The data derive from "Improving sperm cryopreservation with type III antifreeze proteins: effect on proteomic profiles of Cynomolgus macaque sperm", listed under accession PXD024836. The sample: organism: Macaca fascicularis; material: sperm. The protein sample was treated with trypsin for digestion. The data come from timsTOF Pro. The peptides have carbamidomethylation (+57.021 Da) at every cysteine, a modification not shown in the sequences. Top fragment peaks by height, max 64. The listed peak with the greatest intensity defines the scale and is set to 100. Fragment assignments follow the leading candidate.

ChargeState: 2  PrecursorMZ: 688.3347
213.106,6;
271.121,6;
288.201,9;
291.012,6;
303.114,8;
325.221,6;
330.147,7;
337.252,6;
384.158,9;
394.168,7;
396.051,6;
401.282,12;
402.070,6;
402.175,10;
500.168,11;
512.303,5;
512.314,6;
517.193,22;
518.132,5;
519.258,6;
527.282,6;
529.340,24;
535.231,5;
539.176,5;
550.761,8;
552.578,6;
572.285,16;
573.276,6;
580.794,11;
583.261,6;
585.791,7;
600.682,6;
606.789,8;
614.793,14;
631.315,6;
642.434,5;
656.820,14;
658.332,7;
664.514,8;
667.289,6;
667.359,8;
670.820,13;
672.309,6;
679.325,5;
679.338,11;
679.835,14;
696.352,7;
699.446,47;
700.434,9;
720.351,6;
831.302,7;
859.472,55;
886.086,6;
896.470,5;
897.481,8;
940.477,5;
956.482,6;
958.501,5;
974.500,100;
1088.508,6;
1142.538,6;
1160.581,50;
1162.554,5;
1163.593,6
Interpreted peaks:
288.201	y2 +LR
401.282	y3 +I
529.340	y4 +Q
699.446	y6 +GL
859.472	y7 +C
974.500	y8 +D
1160.581	y9 +W
580.794	y9²⁺
631.315	y10²⁺ +T
402.175	b3 +NTW
517.193	b4 +D
512.314	y4-NH3
956.482	y8-H2O
572.285	y9-NH3²⁺
500.168	b4-NH3
679.338	precursor-H2O²⁺
679.835	precursor-H2O²⁺ isotope
Leading candidate: NTWDCGLQILR [0.99]
PTMs: only the fixed ones; Formula: C59H94N18O18S; Explained intensity: 56%; Bond coverage: 8 of 10; Order taken from the database: G6-L7, L10-R11